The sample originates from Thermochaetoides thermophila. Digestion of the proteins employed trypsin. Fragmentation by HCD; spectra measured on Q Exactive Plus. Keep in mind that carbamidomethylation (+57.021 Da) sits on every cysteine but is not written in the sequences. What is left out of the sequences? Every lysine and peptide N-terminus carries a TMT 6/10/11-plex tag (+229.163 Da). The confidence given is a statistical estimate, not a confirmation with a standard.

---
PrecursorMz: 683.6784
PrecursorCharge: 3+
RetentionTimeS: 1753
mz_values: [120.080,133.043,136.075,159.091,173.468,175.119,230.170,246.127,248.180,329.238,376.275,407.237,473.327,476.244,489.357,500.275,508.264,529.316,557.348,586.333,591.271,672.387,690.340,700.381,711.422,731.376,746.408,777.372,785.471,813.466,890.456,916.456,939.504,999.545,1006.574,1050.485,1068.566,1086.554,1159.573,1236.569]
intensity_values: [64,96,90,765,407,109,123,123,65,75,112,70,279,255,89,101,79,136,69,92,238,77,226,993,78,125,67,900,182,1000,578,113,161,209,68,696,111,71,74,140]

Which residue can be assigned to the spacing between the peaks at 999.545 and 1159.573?
A gap of 160.028 fits cysteine (C) with carbamidomethylation, residue mass 160.031.

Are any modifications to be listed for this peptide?
No modifications to list.

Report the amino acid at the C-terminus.
Arginine (R)

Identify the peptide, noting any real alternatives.
VAEGNLWCISVDEATR (0.99)

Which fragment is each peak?
175.119 is y1 +R; 476.244 is y4 +EAT; 591.271 is y5 +D; 690.340 is y6 +V; 777.372 is y7 +S; 890.456 is y8 +I; 1050.485 is y9 +C; 1236.569 is y10 +W; 329.238 is b1 +V; 529.316 is b3 +AE; 586.333 is b4 +G; 700.381 is b5 +N; 813.466 is b6 +L; 999.545 is b7 +W; 1159.573 is b8 +C; 672.387 is a5; 785.471 is a6; 133.043 is imm. C(cam); 159.091 is imm. W; 230.170 is intact tag

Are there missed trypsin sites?
No, none.